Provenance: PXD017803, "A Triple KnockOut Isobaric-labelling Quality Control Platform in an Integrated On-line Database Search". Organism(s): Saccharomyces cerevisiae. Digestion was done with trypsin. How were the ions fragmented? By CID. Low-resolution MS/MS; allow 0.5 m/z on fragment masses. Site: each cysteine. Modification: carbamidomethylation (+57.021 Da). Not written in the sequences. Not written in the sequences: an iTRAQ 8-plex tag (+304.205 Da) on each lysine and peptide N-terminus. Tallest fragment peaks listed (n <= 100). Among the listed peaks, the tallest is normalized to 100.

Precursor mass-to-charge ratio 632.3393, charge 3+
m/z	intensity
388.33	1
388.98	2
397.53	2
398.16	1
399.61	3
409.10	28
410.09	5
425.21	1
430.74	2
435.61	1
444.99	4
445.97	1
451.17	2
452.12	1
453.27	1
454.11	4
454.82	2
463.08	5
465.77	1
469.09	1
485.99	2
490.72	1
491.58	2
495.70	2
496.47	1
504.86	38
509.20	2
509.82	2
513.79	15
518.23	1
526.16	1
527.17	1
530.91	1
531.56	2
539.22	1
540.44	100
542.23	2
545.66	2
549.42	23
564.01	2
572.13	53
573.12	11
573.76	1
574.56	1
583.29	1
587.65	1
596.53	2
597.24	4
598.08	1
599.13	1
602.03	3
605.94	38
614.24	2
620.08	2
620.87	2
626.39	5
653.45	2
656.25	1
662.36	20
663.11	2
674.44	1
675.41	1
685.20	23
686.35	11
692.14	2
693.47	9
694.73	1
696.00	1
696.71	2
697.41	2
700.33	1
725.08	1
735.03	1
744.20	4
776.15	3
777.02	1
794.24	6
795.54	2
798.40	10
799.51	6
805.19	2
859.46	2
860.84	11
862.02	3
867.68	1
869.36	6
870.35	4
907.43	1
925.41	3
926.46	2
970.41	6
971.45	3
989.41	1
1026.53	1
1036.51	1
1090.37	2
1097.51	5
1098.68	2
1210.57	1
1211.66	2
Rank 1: TGTETMTALLYPHR 0.99
Explained intensity: 76% | Bond coverage: 9 of 13 | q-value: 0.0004 | Order not fixed by the main ion series: T1-G2, T3-T5, P12-H13
Peak annotations: 399.61 -> y(6)²⁺ | 409.10 -> y(3) | 410.09 -> y(3) M+1 | 463.08 -> b(2) | 504.86 -> b(7)-H2O²⁺ | 513.79 -> b(7)²⁺ | 540.44 -> b(8)-H2O²⁺ | 542.23 -> y(9)-H2O²⁺ | 549.42 -> b(8)²⁺ | 572.13 -> y(4) | 573.12 -> y(4) M+1 | 605.94 -> b(9)²⁺ | 662.36 -> b(10)²⁺ | 685.20 -> y(5) | 686.35 -> y(5) M+1 | 794.24 -> b(5) | 798.40 -> y(6) | 799.51 -> y(6) M+1 | 860.84 -> b(13)²⁺ | 869.36 -> y(7) | 870.35 -> y(7) M+1 | 925.41 -> b(6) | 926.46 -> b(6) M+1 | 970.41 -> y(8) | 971.45 -> y(8) M+1 | 1097.51 -> b(8) | 1098.68 -> b(8) M+1